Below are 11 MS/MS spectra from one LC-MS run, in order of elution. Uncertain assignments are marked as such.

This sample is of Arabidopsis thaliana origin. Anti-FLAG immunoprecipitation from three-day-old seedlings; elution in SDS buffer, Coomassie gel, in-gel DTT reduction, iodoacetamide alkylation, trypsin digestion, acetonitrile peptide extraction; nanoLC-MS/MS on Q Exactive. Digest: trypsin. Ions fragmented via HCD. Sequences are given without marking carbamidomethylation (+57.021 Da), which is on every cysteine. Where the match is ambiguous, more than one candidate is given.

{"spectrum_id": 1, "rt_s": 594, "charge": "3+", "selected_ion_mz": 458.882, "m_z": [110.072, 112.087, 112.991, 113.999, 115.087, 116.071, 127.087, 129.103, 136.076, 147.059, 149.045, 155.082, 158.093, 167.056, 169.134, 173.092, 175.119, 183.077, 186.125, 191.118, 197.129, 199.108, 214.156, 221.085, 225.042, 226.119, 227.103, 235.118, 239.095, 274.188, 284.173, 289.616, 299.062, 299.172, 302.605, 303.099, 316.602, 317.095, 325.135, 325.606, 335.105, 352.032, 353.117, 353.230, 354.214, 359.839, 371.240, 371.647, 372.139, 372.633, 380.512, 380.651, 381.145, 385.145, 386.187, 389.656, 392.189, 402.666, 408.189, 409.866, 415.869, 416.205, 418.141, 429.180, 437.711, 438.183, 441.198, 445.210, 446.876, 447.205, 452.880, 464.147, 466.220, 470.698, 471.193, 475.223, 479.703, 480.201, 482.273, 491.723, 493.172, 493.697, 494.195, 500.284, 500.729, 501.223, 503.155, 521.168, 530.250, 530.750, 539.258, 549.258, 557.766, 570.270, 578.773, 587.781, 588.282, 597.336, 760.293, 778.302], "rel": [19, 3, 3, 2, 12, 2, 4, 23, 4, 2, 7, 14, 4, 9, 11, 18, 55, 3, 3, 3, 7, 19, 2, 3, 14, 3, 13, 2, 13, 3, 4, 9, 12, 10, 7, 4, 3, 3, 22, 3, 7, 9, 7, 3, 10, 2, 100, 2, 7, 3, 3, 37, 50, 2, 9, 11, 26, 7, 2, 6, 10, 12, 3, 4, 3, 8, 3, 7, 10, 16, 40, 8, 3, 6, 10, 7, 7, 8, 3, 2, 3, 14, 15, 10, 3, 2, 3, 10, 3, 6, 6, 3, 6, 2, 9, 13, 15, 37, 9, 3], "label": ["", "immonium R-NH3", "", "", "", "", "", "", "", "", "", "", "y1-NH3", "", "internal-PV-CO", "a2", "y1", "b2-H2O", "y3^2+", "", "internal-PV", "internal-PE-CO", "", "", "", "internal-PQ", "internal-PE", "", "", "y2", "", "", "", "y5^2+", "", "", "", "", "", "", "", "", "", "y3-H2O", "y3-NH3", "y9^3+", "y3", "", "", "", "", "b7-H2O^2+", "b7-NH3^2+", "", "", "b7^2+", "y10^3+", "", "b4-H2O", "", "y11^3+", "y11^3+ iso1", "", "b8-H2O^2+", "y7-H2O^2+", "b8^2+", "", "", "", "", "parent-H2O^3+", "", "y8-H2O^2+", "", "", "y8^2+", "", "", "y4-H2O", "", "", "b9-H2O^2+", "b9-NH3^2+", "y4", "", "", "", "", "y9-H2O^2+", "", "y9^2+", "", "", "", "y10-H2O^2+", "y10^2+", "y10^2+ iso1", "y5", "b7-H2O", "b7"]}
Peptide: EAPQGEKPEPVR plus a calcium ion in place of two protons (+37.947 Da), site not determined (90%)

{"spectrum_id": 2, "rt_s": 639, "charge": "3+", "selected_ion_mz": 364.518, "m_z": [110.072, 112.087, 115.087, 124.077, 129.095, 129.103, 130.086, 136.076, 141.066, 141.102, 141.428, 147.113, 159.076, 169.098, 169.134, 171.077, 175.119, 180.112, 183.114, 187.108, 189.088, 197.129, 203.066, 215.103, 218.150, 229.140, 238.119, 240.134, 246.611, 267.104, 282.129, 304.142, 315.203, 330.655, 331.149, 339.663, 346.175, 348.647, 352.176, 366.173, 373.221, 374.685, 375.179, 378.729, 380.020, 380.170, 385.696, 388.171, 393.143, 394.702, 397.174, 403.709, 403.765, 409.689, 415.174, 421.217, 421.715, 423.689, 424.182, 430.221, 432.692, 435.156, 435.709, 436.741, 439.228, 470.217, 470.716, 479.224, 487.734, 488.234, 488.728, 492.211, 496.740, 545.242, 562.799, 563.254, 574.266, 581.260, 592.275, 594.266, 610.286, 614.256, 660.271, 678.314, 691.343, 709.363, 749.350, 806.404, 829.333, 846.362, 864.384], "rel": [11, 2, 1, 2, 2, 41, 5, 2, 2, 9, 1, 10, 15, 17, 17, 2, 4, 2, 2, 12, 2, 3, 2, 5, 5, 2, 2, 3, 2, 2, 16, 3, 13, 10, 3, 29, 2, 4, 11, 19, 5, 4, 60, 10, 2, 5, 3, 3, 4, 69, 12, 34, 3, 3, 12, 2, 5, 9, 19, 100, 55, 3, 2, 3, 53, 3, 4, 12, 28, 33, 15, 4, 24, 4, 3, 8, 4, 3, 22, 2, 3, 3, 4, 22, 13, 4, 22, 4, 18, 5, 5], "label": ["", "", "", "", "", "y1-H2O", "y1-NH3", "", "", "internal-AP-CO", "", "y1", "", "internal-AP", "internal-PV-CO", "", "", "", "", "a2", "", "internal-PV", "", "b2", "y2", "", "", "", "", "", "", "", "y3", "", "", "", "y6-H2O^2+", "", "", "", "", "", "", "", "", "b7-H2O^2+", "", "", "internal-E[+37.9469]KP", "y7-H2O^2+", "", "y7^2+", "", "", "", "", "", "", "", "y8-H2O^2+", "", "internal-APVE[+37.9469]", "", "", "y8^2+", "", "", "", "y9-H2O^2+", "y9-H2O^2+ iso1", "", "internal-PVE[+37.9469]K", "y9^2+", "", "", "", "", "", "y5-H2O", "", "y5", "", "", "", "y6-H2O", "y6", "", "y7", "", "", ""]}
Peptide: VDAPVEKPAK with a calcium ion in place of two protons (+37.947 Da) (unlocalised) (90%)

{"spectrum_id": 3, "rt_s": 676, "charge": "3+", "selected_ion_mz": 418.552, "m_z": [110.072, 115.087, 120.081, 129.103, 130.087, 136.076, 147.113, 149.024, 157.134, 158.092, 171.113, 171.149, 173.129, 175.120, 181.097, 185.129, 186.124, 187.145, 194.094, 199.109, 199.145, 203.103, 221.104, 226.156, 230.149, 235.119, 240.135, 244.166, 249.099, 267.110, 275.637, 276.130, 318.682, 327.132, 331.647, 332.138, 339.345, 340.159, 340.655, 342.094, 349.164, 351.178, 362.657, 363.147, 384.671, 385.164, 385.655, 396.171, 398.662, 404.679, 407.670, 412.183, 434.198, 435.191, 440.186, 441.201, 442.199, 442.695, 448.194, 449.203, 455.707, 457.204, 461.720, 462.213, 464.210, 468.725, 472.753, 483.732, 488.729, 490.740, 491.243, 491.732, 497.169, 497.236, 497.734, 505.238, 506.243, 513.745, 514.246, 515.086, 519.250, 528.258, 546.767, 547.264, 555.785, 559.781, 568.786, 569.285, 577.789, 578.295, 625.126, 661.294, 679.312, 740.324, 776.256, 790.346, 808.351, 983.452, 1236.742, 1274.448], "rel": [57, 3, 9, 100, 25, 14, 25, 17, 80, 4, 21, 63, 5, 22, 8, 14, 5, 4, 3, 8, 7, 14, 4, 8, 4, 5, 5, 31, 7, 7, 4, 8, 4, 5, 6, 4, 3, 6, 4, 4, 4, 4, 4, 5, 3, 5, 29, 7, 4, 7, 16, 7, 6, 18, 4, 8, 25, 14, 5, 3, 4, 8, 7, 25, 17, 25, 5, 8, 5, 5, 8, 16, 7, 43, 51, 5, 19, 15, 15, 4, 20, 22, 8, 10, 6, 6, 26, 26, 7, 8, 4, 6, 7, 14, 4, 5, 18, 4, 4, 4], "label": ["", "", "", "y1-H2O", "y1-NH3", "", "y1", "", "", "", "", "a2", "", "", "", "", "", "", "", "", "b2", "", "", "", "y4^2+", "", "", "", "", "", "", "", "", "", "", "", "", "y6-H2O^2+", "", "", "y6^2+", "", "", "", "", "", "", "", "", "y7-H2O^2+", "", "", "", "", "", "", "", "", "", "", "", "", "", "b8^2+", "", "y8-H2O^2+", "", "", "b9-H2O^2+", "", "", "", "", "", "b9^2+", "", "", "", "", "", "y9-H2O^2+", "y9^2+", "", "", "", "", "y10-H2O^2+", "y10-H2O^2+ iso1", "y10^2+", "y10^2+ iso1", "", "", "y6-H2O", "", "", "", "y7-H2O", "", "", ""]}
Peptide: VVTKEEAQAIK with a calcium ion in place of two protons (+37.947 Da); the site is not settled (90%)

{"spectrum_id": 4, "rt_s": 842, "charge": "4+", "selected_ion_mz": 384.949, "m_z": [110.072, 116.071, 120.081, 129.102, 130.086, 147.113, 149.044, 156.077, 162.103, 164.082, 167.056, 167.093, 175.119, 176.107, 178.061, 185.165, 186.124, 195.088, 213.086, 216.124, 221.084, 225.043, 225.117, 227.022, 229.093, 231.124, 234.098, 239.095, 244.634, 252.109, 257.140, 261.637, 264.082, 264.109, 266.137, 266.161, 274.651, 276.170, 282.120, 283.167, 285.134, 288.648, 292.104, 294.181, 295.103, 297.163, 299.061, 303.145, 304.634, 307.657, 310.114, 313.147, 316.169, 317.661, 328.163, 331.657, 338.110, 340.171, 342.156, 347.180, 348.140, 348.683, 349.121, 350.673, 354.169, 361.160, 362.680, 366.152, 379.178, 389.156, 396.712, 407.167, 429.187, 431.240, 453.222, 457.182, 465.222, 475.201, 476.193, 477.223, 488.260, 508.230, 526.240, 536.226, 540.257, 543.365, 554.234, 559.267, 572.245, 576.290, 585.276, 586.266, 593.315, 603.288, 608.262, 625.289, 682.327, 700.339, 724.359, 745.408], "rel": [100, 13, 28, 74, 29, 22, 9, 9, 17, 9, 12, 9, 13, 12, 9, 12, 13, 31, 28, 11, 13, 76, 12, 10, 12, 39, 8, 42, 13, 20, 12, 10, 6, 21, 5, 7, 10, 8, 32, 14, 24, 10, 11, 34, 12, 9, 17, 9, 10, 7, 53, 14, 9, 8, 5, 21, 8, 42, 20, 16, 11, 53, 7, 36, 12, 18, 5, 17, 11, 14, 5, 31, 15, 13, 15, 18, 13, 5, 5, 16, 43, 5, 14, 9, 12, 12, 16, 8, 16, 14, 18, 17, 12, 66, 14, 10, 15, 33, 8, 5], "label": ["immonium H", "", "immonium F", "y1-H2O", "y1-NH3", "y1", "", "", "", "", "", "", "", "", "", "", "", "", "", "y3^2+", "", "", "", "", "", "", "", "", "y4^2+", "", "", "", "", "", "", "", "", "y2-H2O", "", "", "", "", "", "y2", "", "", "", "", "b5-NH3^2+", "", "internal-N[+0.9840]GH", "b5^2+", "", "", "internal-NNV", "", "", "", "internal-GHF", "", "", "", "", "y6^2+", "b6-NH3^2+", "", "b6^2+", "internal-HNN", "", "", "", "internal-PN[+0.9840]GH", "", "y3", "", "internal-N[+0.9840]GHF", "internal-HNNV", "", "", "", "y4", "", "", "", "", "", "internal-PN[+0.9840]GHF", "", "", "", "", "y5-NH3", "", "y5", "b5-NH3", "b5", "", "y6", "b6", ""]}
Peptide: MKHNNVIPN[+0.9840]GHFK (90%)
Matched intensity: 42%

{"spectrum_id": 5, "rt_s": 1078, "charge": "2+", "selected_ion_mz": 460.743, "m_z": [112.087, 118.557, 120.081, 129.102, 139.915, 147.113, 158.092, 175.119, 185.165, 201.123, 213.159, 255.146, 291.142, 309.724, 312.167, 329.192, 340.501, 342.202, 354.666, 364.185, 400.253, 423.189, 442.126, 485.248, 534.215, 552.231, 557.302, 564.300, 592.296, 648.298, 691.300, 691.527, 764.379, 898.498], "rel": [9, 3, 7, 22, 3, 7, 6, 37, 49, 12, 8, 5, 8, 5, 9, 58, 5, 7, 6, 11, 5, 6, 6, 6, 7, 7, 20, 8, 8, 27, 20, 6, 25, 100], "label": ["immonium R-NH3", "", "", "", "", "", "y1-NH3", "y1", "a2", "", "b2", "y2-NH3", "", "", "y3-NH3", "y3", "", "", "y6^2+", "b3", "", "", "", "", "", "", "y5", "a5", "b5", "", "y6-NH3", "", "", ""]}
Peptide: VIEVEGPR and a sodium ion in place of a proton (+21.982 Da), position not fixed by the fragments (90%)

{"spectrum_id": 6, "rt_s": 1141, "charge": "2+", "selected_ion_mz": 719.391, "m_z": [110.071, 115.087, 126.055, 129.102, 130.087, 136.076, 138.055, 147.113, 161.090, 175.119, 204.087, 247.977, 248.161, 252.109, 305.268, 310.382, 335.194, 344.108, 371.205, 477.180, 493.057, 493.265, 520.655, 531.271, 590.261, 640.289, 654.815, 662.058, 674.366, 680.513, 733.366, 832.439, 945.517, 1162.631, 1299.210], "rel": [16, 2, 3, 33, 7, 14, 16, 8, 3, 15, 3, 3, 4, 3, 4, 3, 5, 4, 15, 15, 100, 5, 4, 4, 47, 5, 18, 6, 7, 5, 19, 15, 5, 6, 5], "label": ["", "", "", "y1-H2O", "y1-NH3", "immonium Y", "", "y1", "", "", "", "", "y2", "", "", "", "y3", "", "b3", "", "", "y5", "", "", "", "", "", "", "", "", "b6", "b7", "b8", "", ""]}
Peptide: RVN[+0.9840]QAYVIGTSTK (98%)
Matched intensity: 30%

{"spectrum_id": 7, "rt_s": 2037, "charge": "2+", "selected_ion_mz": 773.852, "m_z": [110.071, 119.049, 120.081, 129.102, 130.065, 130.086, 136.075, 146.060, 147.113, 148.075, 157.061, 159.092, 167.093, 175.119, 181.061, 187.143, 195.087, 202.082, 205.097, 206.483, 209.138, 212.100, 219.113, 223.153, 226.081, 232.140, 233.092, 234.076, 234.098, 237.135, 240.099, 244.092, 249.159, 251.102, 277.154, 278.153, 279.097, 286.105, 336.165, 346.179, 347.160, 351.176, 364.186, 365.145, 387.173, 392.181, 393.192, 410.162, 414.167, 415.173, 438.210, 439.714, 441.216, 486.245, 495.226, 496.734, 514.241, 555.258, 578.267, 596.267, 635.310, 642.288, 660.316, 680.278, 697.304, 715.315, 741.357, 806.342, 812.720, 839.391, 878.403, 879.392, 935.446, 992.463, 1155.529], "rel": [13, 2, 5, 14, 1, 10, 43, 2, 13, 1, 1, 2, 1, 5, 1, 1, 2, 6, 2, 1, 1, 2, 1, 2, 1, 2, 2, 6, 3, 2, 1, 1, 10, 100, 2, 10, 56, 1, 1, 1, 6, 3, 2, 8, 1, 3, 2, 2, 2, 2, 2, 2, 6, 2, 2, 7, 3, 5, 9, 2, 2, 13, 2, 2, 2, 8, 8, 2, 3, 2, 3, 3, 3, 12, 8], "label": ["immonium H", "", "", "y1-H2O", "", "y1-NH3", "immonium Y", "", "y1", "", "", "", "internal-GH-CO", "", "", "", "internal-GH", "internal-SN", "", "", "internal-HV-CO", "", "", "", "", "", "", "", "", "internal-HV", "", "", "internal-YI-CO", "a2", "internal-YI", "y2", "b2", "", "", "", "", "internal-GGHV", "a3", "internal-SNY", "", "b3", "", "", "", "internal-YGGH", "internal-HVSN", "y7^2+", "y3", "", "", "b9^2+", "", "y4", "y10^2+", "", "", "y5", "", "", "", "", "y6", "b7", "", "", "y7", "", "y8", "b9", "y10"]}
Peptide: N[+0.9840]YIYGGHVSNYMK (99%)
Matched intensity: 80%

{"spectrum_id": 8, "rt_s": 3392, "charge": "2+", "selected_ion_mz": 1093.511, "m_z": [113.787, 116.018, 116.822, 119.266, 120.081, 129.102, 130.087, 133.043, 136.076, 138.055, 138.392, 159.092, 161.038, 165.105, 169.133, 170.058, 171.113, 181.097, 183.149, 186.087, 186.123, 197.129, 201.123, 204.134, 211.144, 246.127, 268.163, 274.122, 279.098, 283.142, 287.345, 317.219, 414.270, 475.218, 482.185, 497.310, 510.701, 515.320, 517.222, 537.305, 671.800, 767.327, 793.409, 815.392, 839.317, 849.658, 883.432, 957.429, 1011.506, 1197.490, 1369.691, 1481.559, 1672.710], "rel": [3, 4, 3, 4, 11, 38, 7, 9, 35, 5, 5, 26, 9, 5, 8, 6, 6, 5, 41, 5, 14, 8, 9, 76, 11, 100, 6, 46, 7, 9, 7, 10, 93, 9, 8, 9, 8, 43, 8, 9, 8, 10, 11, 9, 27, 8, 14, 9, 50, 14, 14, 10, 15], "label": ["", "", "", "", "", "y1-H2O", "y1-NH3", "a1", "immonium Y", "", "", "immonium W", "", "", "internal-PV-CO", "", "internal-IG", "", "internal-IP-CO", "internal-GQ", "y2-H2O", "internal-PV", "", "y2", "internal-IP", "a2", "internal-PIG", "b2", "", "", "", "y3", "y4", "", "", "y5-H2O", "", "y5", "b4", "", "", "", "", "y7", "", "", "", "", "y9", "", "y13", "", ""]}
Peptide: CIWGQGDGSTIPVYDTPIGK plus a sodium ion in place of a proton (+21.982 Da), site not determined (40%)

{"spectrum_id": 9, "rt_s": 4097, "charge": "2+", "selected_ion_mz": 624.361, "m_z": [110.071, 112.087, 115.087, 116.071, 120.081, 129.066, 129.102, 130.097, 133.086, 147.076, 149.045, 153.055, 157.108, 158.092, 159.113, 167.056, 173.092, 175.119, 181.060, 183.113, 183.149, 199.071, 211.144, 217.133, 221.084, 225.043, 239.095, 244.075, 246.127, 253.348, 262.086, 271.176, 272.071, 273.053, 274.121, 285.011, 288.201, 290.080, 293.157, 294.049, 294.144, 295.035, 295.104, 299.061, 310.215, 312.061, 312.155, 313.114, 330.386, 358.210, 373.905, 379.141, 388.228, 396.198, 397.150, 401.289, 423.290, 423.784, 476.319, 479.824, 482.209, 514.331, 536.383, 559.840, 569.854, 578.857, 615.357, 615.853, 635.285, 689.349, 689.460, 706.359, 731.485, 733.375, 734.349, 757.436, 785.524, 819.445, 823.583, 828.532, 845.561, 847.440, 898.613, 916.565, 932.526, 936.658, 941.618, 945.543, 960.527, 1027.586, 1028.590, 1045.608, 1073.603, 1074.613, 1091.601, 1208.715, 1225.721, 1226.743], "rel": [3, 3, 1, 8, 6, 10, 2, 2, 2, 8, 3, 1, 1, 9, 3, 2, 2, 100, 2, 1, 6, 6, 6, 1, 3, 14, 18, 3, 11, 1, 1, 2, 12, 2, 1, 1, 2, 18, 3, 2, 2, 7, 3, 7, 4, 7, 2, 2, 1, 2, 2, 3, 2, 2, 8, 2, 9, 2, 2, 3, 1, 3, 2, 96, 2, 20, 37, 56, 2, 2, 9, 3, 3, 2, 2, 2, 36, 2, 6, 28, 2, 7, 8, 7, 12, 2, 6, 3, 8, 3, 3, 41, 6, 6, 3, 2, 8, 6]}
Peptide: no peptide assigned

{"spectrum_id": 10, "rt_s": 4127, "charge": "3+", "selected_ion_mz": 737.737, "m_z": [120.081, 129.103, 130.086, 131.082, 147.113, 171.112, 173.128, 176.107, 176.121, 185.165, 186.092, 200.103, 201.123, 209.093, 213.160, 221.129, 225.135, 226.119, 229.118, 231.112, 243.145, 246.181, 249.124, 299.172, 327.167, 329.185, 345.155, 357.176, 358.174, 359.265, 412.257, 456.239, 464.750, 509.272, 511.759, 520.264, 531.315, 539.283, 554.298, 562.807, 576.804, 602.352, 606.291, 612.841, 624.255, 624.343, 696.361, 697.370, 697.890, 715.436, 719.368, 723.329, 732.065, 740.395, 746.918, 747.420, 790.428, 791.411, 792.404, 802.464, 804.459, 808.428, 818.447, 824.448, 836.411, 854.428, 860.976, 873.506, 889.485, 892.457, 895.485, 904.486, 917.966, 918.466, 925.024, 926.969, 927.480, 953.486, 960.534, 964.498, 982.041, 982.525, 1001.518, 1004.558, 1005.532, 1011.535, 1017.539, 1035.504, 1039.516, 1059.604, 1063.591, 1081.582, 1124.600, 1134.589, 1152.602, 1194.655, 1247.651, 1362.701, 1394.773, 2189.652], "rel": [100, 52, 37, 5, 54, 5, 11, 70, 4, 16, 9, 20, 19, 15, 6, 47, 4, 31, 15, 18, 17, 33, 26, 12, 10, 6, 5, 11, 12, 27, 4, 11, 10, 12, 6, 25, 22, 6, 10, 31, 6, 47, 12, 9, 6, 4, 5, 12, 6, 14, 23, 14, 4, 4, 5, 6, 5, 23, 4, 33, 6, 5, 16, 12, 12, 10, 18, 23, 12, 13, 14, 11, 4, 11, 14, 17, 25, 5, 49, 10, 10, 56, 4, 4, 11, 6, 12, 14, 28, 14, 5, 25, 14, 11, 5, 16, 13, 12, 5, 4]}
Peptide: no reliable match

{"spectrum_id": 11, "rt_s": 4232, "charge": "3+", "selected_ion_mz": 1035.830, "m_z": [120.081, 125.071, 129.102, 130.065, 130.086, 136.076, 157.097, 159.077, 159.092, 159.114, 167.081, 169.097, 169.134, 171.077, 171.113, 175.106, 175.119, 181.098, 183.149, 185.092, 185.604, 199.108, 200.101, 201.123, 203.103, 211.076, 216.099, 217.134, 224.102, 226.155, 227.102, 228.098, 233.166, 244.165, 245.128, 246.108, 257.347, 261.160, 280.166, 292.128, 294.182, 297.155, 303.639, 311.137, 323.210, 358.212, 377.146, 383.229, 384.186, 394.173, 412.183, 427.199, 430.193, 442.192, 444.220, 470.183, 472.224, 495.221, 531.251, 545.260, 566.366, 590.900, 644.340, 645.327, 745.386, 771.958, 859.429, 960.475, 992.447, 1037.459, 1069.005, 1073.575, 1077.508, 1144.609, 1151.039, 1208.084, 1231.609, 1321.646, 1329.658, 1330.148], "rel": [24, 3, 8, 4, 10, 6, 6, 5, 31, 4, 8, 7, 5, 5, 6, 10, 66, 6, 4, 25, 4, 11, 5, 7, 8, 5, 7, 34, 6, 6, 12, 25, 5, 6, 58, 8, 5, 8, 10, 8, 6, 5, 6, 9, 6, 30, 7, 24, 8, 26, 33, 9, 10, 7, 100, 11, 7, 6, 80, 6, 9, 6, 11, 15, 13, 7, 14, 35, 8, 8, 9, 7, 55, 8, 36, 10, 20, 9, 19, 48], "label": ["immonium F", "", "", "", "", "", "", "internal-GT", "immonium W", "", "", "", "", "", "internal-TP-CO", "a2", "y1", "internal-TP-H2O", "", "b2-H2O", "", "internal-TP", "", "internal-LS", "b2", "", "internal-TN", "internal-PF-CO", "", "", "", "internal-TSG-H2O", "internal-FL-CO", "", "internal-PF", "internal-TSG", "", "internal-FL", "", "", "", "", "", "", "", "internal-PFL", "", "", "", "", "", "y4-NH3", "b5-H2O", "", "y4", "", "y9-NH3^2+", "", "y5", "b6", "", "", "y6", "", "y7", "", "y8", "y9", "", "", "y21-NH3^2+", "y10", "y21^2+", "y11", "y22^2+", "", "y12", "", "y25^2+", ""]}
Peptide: TTSGTPFLFPTTGTGAWESALTNTLSPGDR + a sodium ion in place of a proton (+21.982 Da) (site open) (90%)